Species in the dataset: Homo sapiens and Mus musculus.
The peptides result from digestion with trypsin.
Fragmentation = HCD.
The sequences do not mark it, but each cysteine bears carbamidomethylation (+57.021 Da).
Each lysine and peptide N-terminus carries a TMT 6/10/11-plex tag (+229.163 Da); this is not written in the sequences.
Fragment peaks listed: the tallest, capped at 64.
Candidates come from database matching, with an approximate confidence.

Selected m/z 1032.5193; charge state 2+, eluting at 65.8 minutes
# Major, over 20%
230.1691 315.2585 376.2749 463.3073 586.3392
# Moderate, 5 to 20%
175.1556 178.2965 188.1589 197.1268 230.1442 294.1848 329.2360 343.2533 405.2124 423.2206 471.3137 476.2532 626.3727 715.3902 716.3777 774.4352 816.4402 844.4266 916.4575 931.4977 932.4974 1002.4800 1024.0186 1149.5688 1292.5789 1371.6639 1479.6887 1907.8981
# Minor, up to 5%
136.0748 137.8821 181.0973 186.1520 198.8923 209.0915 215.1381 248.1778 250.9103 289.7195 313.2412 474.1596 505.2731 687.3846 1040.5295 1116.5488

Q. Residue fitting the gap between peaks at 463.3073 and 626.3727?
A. For a gap of 163.0654, the match is tyrosine (Y), with residue mass 163.0633.

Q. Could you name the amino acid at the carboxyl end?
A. Lysine (K)

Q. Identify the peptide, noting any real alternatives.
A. LQDEEASMGTFYSK
Conf.: 99%

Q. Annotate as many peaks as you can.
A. 230.1691 is intact tag; 376.2749 is y1; 586.3392 is b3; 315.2585 is a1; 463.3073 is y2; 343.2533 is b1; 844.4266 is b5; 626.3727 is y3; 471.3137 is b2; 1002.4800 is b7; 1149.5688 is y8; 1024.0186 is precursor-NH3^2; 715.3902 is b4; 932.4974 is y6 isotope; 931.4977 is y6; 687.3846 is a4; 136.0748 is imm Y

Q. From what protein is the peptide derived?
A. Fanconi anemia group D2 protein homolog (Fancd2, Q80V62, Mus musculus), residues 118 to 131.